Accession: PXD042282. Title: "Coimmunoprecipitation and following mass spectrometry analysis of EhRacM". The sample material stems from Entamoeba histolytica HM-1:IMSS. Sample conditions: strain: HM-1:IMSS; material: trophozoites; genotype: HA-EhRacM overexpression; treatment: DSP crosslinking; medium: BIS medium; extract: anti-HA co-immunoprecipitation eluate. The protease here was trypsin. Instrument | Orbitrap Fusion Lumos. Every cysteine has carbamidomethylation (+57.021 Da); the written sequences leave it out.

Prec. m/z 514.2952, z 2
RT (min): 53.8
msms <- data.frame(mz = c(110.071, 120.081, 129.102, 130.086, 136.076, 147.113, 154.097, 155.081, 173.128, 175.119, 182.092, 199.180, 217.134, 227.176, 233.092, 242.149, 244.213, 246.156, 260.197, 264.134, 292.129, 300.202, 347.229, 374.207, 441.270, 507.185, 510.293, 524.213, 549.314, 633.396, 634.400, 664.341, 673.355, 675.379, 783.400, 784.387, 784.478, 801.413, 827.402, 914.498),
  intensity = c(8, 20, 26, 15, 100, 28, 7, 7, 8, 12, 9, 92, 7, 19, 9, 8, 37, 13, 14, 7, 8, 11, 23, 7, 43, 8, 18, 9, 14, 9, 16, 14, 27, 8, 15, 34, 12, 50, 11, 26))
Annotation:
ion	m/z
y1 +K	147.113
y2 +L	260.197
y3 +S	347.229
y4 +Y	510.293
y5 +Y	673.355
y6 +Q	801.413
y7 +I	914.498
b2 +II	227.176
y1-H2O	129.102
y1-NH3	130.086
y6-H2O	783.400
y6-NH3	784.387
a2	199.180
int. IQ	242.149
int. QY-CO	264.134
int. QY	292.129
immonium Y	136.076
Peptide call: IIQYYSLK
How sure: 99%
Mods: none
Molecular formula: C50H78N10O13
Monoisotopic mass: 1026.5750 Da
Precursor mass error: +0.8 ppm
Matched intensity: 63%
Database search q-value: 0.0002
Protein: Glycosyltransferase, putative (EHI_085980, C4M353)
Organism: Entamoeba histolytica
Order taken from the database: none